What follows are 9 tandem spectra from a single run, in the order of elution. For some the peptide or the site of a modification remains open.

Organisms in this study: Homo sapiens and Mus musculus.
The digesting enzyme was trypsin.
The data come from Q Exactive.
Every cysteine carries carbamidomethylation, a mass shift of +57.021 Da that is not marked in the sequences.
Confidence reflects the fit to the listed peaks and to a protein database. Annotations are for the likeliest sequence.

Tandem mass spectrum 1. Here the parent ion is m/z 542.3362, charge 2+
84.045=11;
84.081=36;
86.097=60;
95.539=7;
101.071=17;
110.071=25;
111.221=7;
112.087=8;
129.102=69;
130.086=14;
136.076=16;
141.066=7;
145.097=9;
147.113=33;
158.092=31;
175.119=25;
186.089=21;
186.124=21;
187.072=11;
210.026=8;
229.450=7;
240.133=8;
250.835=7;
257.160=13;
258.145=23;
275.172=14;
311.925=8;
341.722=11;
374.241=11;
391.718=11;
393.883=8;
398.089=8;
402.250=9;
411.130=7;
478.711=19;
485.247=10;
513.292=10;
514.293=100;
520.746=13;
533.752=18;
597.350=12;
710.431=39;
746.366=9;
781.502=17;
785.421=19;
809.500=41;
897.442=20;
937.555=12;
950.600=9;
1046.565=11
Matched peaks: y1 +K (147.113), y2 +Q (275.172), y3 +V (374.241), b5 (597.350), b6 +I (710.431), b7 +V (809.500), b8 +Q (937.555), y1-H2O (129.102), y1-NH3 (130.086), y2-H2O (257.160), y2-NH3 (258.145), a7 (781.502), imm Q-NH3 (84.045), imm K-NH3 (84.081), imm L/I (86.097), imm Q (101.071), imm R-NH3 (112.087)
Proposed peptide: IQRQAIVQK (0.98)
Chemical formula: C47H86N16O13

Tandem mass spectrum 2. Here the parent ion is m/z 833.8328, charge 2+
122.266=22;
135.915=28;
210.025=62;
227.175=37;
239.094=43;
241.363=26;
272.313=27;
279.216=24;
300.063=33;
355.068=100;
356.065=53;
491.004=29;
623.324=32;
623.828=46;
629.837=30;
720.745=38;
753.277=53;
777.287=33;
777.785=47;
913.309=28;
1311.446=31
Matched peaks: y7 (753.277), y8 +C (913.309), y11 +CTH (1311.446), y12^2 +E (720.745), y13^2 +I (777.287), b2 +II (227.175), y13^2 iso1 (777.785)
Proposed peptide: IIECTHCGCRGCSG (0.90)
Chemical formula: C62H103N23O23S4

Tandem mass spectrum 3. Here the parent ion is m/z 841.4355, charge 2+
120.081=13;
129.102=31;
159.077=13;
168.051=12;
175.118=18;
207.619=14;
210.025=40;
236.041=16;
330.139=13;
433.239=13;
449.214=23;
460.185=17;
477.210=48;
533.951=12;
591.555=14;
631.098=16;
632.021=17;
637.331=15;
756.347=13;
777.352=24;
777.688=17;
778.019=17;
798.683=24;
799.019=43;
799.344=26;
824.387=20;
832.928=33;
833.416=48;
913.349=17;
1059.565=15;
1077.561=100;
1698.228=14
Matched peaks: y5 (433.239), y7 +GF (637.331), y11 (1077.561), b2 +TG (159.077), b4 +GN (330.139), b5 +F (477.210), y1-H2O (129.102), y11-H2O (1059.565), b5-NH3 (460.185), a5 (449.214), prec-NH3^2 (832.928), imm F (120.081)
Proposed peptide: TGGNFKPSQKGFAGGTK (0.90)
Chemical formula: C74H116N22O23
Taxon: Homo sapiens

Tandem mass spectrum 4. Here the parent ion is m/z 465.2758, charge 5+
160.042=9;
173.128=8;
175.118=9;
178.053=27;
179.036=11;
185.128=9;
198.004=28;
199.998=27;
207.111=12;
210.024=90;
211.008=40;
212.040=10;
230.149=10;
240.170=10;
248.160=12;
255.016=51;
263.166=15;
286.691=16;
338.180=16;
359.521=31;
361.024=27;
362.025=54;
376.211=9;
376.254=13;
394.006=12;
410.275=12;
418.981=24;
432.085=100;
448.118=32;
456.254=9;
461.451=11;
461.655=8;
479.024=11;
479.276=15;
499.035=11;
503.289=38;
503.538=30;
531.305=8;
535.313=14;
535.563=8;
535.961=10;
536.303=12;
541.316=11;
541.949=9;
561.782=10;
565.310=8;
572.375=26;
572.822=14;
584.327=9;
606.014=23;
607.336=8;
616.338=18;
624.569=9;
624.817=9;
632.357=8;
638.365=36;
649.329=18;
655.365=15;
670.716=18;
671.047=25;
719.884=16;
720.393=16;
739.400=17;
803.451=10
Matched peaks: y2 +TK (248.160), y3 +K (376.254), y5 +PV (572.375), y5^2 (286.691), y12^2 (739.400), y13^2 +K (803.451), y15^3 +PI (606.014), y16^3 +P (638.365), y17^3 +P (670.716), b2 +AL (185.128), b4 +KP (410.275), b14^3 (541.316), b15^3 +E (584.327), y2-H2O (230.149), y17^3 iso1 (671.047)
Proposed peptide: ALKPPPIKLYRETNEPVKTK (0.99)
Chemical formula: C107H180N28O29
Taxon: Homo sapiens

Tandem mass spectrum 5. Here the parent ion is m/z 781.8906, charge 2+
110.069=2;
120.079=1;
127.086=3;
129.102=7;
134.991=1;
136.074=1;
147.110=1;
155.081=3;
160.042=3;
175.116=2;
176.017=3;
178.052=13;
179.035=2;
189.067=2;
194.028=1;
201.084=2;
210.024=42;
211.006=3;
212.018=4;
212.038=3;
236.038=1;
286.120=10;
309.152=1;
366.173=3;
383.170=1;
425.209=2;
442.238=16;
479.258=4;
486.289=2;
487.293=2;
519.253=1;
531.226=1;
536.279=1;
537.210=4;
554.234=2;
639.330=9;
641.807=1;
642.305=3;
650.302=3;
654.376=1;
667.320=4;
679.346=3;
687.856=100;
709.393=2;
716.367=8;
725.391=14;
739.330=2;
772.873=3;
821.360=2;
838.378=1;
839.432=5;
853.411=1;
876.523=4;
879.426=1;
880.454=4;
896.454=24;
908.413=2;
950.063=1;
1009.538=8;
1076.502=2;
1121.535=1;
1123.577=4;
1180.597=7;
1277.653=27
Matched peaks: y1 +K (147.110), y9 (1123.577), y10 +G (1180.597), y11 +P (1277.653), y11^2 (639.330), y13^2 +PG (716.367), b3 +MPG (286.120), b4 +P (383.170), y1-H2O (129.102), prec-H2O^2 (772.873), imm F (120.079)
Proposed peptide: MPGPGCVFLSQEIK (0.70) or MGPPGCVFLSQEIK (0.20)

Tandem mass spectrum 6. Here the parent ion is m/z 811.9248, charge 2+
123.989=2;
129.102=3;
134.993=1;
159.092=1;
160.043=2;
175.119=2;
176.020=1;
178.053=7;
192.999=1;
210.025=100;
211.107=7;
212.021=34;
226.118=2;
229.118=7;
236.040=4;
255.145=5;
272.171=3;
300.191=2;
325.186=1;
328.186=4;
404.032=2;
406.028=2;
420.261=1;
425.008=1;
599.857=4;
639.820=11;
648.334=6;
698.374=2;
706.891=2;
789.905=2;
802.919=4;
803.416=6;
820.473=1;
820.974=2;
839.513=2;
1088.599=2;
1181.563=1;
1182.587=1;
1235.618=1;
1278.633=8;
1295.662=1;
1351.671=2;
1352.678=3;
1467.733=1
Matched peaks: y1 +R (175.119), y2 +P (272.171), y11 (1295.662), y11^2 (648.334), b2 +[+42.0106]-SV (229.118), b3 +V (328.186), b12 (1351.671), y2-NH3 (255.145), y11-NH3 (1278.633), y11-NH3^2 (639.820), b2-H2O (211.107), a3 (300.191), prec-H2O^2 (802.919), prec-NH3^2 (803.416), imm W (159.092), b12 iso1 (1352.678)
Proposed peptide: [+42.0106]-SVVPPNRSQTGWPR (0.90)
Chemical formula: C71H111N23O21

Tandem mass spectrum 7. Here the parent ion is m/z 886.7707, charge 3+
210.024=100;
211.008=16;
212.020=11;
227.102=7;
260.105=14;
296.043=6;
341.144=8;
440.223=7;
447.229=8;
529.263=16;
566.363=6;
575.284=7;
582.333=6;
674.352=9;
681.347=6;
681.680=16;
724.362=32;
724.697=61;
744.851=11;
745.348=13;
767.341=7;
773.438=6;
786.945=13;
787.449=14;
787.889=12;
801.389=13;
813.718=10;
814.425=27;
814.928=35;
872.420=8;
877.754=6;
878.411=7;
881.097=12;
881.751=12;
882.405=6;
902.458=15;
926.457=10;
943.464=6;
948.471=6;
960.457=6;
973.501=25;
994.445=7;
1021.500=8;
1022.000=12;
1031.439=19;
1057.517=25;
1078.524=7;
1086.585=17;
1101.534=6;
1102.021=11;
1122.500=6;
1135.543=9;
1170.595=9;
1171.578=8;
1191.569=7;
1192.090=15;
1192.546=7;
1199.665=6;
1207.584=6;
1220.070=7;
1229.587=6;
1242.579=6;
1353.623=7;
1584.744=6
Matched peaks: y8 (960.457), y9 +P (1057.517), y9^2 (529.263), y10 +L (1170.595), y14^2 (814.425), y16^2 +EE (943.464), b2 +MQ (260.105), b8 (1031.439), b12^2 (744.851), b13^2 +L (801.389), b17^2 (1021.500), b18^2 +C (1101.534), b21^2 +PNA (1242.579), y4-NH3 (440.223), y20-NH3^2 (1191.569), b13-NH3 (1584.744), prec-NH3^3 (881.097), b12^2 iso1 (745.348), y14^2 iso1 (814.928), b17^2 iso1 (1022.000)
Proposed peptide: MQIDEREEFGPRLPPVFCPNAR (0.90)
Chemical formula: C116H180N34O34S2
Taxon: Homo sapiens
Looks chimeric with: TSQEELLAEVVQGQSR [z=2] - y4 (447.229), y5 (575.284), y6 (674.352), y8 (902.458), y9 (973.501), y10 (1086.585), y11 (1199.665)

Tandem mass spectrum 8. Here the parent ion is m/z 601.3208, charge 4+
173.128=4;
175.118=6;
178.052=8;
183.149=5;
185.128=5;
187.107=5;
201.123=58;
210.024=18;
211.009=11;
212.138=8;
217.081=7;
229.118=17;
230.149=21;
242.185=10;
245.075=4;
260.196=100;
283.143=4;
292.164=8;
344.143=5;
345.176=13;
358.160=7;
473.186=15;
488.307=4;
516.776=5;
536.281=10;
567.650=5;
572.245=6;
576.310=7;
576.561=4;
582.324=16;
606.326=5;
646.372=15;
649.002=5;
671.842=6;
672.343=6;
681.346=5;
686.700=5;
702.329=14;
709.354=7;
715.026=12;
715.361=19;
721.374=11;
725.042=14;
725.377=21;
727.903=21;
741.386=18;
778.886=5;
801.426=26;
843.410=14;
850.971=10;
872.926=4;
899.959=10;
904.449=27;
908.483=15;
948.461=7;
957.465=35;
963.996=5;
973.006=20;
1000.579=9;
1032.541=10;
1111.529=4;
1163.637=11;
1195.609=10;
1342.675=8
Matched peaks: y2 +LK (260.196), y4 +ID (488.307), y9 (1000.579), y10 +Y (1163.637), y10^2 (582.324), y11^2 +K (646.372), y12^2 +Y (727.903), y14^2 +VF (850.971), y14^3 (567.650), y15^2 +D (908.483), y16^2 +E (973.006), y16^3 (649.002), y17^3 +I (686.700), y18^3 +D (725.042), b2 +TK (230.149), b3 +D (345.176), b6 +IED (702.329), b8 +VF (948.461), b9 +Y (1111.529), b18^3 (715.026), y2-H2O (242.185), y16-H2O^2 (963.996), b2-H2O (212.138), prec^3 (801.426), int(AI) (185.128), int(DI-CO) (201.123), int(ED-CO) (217.081), int(DI) (229.118), int(ED) (245.075), int(YK) (292.164), int(EDV) (344.143), int(DIE) (358.160), int(DIED) (473.186), b18^3 iso1 (715.361), y18^3 iso1 (725.377)
Proposed peptide: TKDIEDVFYKYGAIRDIDLK (0.99)
Chemical formula: C110H172N26O34

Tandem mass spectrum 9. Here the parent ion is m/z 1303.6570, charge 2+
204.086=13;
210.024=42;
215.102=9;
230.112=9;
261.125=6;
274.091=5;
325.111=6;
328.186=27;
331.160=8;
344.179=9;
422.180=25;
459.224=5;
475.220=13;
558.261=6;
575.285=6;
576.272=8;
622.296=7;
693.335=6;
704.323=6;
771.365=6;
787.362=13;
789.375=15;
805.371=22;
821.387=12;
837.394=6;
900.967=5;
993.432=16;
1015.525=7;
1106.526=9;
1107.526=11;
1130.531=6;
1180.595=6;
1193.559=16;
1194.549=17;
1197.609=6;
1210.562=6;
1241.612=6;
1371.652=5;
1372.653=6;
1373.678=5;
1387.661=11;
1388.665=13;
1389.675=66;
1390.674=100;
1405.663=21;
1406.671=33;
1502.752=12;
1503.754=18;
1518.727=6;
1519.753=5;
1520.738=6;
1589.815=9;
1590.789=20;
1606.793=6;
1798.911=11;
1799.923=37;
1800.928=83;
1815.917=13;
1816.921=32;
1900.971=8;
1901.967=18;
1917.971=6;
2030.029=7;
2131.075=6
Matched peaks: y3 +SCR (422.180), y5 +SI (622.296), y6 +A (693.335), y7 +Q (821.387), y9 +GD (993.432), y10 +L (1106.526), y11 +S (1193.559), y13 +PV (1389.675), y14 +L (1502.752), y15 +S (1589.815), y17 +PL (1799.923), y18 +T (1900.971), y13-H2O (1371.652), y13-NH3 (1372.653), b7-H2O (789.375), y10 iso1 (1107.526), y13 iso1 (1390.674), y14 iso1 (1503.754)
Proposed peptide: DFLMAQTPLSLPVSLGDQASISCR (0.99)
Chemical formula: C112H184N30O37S2
Taxon: Mus musculus